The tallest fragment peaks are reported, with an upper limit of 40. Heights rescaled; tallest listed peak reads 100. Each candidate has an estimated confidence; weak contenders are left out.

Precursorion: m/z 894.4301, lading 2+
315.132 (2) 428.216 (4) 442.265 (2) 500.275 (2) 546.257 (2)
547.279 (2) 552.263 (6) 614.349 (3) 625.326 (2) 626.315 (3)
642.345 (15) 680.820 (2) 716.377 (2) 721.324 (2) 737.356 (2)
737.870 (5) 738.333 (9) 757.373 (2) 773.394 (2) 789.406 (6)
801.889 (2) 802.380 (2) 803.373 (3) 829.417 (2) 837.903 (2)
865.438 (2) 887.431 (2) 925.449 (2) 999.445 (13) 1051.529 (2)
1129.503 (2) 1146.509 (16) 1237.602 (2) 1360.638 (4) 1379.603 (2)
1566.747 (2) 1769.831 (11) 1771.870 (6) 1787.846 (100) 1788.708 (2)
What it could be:
1) NAELK[+86.0368]FNFGEEEFK [90%]
Modified residues: hydroxyisobutyrylation on K5
Elemental formula: C82H118N18O27
Share of listed intensity explained: 74%
Bonds covered: 7 of 13
Protein match: ATP-dependent RNA helicase DDX1 (Ddx1, Q91VR5)
Residues: 235-248
Precursor neutral mass: 1786.846 Da
Ions assigned:
552.263 → y4+
738.333 → y6+
999.445 → y8+
1146.509 → y9+
1360.638 → y10+
680.820 → y10++
737.356 → y11++
801.889 → y12++
315.132 → b3+
428.216 → b4+
642.345 → b5+
789.406 → b6+
1129.503 → y9-NH3+
625.326 → b5-NH3+
614.349 → a5+
1787.846 → precursor+

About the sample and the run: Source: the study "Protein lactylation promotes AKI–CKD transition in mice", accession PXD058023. Organism: Mus musculus. Sample details: material: kidney. The sample was digested using trypsin. The instrument in this experiment was timsTOF Pro. Note that fragments of known charge are reported as if singly charged.